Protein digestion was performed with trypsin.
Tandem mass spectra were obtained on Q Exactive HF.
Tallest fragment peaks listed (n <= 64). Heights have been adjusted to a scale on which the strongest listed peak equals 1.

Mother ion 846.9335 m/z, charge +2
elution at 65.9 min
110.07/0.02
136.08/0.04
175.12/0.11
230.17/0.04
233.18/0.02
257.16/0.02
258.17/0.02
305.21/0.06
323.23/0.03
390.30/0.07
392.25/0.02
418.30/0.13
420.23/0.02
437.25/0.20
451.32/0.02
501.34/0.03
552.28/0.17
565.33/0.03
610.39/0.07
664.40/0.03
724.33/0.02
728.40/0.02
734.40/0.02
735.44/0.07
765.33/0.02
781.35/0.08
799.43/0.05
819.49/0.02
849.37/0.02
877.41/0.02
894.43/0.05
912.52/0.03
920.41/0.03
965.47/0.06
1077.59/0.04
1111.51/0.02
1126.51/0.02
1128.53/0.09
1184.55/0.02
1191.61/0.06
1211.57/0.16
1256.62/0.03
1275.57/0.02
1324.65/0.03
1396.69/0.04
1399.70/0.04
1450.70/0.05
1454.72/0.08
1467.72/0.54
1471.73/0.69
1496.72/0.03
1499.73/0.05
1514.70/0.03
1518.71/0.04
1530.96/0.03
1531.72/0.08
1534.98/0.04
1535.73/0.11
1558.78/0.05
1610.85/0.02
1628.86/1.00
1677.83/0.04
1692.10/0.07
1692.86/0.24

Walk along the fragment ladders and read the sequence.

The 2+ precursor ion, m/z 846.9335, has neutral mass 1691.852 Da.

The y ladder begins at 19.018 (water plus a proton) and is read from the C-terminus:
y1 175.12: +156.10 = R
y3 437.25: +262.13 = a gap consistent with V + Y
y4 552.28: +115.03 = D
y6 724.33: +172.05 = a gap consistent with D + G
y7 781.35: +57.02 = G
y8 894.43: +113.08 = L/I
y9 965.47: +71.04 = A
y10 1128.53: +163.06 = Y
y11 1275.57: +147.04 = M(+15.99)
From the last y ion up to MH+: 417.29 = L/I with the terminal +304.21

b ions, from the N-terminus, starting at a proton (1.007):
b1 418.30: +417.29 = L/I with the terminal +304.21
b2 565.33: +147.03 = M(+15.99)
b3 728.40: +163.07 = Y
b4 799.43: +71.03 = A
b5 912.52: +113.09 = L/I
b 1256.62: +344.10 = an unread stretch
Spacing between the final b ion and MH+ minus water: 418.23 = an unread stretch

So far the sequence reads (+304.21)-LM(+15.99)YALG[gap 172.05]D[gap 262.13]R, with masses in place of the unread parts. L = Leu or Ile.

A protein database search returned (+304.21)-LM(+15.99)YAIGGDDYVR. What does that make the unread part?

172.05: GD, 172.048 by calculation
262.13: YV, 262.132 by calculation
Calculated mass 1691.851 Da; observed 1691.852 Da.

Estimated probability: 99%
Peak assignments: 1692.86 = precursor, 437.25 = y3, 552.28 = y4, 1211.57 = y11-CH4SO, 418.30 = b1, 175.12 = y1, 1128.53 = y10, 781.35 = y7, 390.30 = a1, 735.44 = b4-CH4SO, 965.47 = y9, 305.21 = cleaved tag, 894.43 = y8, 799.43 = b4, 136.08 = imm Y, 1077.59 = b8-CH4SO, 664.40 = b3-CH4SO, 501.34 = b2-CH4SO, 912.52 = b5, 1256.62 = b9, 565.33 = b2, 728.40 = b3, 420.23 = y3-NH3, 257.16 = y2-NH3, 1275.57 = y11, 877.41 = y8-NH3, 1111.51 = y10-NH3, 724.33 = y6